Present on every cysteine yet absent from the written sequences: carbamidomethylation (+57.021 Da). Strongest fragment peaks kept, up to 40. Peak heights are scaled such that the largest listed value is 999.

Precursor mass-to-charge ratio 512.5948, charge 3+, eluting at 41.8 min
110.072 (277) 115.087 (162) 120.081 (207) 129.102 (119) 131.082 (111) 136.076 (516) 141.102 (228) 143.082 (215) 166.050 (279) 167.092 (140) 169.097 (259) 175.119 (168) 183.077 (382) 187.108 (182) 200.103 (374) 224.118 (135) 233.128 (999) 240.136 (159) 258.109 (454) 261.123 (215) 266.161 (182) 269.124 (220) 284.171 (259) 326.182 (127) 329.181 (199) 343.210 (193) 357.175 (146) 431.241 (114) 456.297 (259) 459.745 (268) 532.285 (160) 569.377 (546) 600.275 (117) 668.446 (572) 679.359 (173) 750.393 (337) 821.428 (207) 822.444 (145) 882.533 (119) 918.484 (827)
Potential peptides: {"AQSAPYPAAFTFHK": "99%"}
Calculated monoisotopic mass: 1534.7569 Da | Mass error: +3.7 ppm | Explained intensity: 65% | Bond coverage: 8 of 13 | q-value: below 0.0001 | Measured neutral mass: 1534.763 Da
Identified fragments:
int. PY-CO 233.128
y(8) 918.484
Imm-Y 136.076
b(2)-NH3 183.077
b(2) 200.103
y(6) 750.393
Imm-H 110.072
y(8) 2+ 459.745
int. AP 169.097
y(2) 284.171
int. AP-CO 141.102
b(3)-H2O 269.124
int. AA 143.082
int. PY 261.123
y(7) 821.428
Imm-F 120.081
y(2)-H2O 266.161
y(5) 679.359
int. AA-CO 115.087
y(4) 532.285
int. PAA 240.136
y(1)-H2O 129.102
b(6)-H2O 600.275
y(3) 431.241

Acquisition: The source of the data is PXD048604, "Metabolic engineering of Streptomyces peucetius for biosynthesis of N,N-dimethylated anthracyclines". The sample was obtained from Streptomyces peucetius subsp. caesius. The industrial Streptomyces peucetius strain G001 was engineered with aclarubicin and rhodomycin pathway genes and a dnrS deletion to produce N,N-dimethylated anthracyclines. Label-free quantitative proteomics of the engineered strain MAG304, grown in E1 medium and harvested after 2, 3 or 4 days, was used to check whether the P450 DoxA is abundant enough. Protease used: trypsin. The instrument in this experiment was Q Exactive HF; ions were fragmented by HCD.